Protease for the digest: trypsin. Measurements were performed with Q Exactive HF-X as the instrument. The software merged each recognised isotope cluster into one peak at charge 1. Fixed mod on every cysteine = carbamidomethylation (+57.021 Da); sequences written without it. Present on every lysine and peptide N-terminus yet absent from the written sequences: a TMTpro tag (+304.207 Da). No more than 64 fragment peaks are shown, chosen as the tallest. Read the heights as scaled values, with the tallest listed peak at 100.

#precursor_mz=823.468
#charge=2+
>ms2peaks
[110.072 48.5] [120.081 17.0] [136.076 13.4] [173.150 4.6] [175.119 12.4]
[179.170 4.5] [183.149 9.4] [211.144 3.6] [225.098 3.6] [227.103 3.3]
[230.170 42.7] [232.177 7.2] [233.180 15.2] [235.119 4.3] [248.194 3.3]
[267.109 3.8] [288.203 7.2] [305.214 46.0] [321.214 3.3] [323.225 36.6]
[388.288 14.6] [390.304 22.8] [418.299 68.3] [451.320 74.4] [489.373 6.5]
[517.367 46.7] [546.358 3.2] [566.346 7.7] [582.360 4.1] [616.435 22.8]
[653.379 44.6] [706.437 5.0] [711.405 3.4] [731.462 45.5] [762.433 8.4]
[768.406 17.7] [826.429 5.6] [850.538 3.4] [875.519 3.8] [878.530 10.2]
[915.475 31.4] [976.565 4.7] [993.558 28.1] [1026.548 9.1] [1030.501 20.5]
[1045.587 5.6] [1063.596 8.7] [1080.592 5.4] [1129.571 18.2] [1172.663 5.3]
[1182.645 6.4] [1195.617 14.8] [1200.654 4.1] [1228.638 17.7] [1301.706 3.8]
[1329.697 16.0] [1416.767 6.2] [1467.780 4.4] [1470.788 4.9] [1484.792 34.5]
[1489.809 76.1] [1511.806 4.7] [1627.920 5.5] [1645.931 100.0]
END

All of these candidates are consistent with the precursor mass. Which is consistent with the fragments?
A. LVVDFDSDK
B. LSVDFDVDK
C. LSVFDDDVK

Best fit: A
Count of matched b and y ions: 16 for A, 6 for B and 4 for C.

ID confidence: almost certain, 99%
Fragment ions:
- y1, 451.320
- y2, 566.346
- y3, 653.379
- y4, 768.406
- y5, 915.475
- y6, 1030.501
- y7, 1129.571
- y8, 1228.638
- b1, 418.299
- b2, 517.367
- b3, 616.435
- b4, 731.462
- b5, 878.530
- b6, 993.558
- b7, 1080.592
- b8, 1195.617
- a1, 390.304
- a2, 489.373
- a5, 850.538
- precursor, 1645.931
- imm(F), 120.081
- cleaved tag, 305.214